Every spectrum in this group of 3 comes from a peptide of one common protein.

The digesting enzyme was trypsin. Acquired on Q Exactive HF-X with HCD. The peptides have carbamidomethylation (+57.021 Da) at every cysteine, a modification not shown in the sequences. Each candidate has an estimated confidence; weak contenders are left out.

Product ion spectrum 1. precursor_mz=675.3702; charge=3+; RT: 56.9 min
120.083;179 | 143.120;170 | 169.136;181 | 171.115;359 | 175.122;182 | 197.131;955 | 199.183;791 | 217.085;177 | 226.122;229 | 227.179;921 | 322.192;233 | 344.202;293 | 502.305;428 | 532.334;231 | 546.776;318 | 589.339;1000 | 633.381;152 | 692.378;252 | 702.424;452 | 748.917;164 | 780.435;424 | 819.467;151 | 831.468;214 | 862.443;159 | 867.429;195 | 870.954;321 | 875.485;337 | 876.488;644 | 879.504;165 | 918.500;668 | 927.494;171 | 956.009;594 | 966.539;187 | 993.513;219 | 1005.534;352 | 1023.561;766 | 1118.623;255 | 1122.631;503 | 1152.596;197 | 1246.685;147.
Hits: {"LGIEDIHQSISELSGGQLK": 0.99}
What each peak is:
502.305 y(5)
589.339 y(6)
702.424 y(7)
831.468 y(8)
918.500 y(9)
1118.623 y(11)
1246.685 y(12)
692.378 y(13)^2+
748.917 y(14)^2+
870.954 y(16)^2+
927.494 y(17)^2+
956.009 y(18)^2+
171.115 b(2)
993.513 b(9)
862.443 y(16)-17^2+
143.120 a(2)
Probably mixed in: LLVGSVTEYVIR, charge 2, m/z 674.91; its peaks: y(1) 175.122, b(2) 227.179, y(6) 780.435, y(7) 879.504, y(8) 966.539, y(9) 1023.561, y(10) 1122.631

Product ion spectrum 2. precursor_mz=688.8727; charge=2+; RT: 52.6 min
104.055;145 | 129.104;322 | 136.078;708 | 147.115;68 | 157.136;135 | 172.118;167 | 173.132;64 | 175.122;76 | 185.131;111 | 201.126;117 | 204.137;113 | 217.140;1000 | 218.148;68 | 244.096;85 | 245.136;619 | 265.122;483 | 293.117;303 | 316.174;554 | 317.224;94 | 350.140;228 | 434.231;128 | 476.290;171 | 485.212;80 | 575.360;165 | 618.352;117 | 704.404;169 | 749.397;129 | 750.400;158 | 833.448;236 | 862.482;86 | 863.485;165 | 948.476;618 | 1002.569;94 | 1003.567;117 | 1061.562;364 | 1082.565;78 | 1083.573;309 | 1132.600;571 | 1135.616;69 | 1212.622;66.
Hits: {"MLALDEEVSTLR": 0.90}
What each peak is:
175.122 y(1)
476.290 y(4)
575.360 y(5)
704.404 y(6)
833.448 y(7)
948.476 y(8)
1061.562 y(9)
1132.600 y(10)
245.136 b(2)
316.174 b(3)
217.140 a(2)
157.136 LA-28 internal
185.131 LA internal
104.055 imm(M)
Probably mixed in: YEGYLMALSEAK, charge 2, m/z 687.84; its peaks: y(1) 147.115, b(2) 293.117, b(3) 350.140, y(4) 434.231, y(6) 618.352, y(7) 749.397, y(8) 862.482, y(10) 1082.565

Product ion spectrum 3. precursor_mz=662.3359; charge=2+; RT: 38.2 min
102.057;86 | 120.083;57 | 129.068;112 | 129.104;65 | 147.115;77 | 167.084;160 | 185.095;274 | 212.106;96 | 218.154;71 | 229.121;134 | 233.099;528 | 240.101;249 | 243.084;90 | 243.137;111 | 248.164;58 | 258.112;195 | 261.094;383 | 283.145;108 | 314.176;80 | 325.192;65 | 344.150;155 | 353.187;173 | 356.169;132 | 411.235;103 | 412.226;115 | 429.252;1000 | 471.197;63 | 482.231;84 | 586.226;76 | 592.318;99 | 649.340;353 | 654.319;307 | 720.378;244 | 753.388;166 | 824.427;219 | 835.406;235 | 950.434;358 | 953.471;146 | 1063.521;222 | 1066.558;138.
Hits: {"EQLEAVGADYTK": 0.99}
What each peak is:
147.115 y(1)
248.164 y(2)
654.319 y(6)
753.388 y(7)
824.427 y(8)
953.471 y(9)
1066.558 y(10)
258.112 b(2)
129.104 y(1)-18
240.101 b(2)-18
353.187 b(3)-18
482.231 b(4)-18
102.057 a(1)
314.176 LEA internal
Probably mixed in: EMLDDAGYPNAK, charge 2, m/z 662.31; its peaks: y(2) 218.154, b(2) 261.094, y(4) 429.252, y(5) 592.318, y(6) 649.340, y(7) 720.378, y(8) 835.406, y(9) 950.434, y(10) 1063.521

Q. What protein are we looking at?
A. ABC transporter ATP-binding protein (BTBSAS_140015, A0A1D2LAS6, Brochothrix thermosphacta).

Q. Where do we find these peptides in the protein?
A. LGIEDIHQSISELSGGQLK (147-165), MLALDEEVSTLR (578-589), EQLEAVGADYTK (590-601).

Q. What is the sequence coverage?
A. They cover 7% of the protein, 43 of its 632 residues.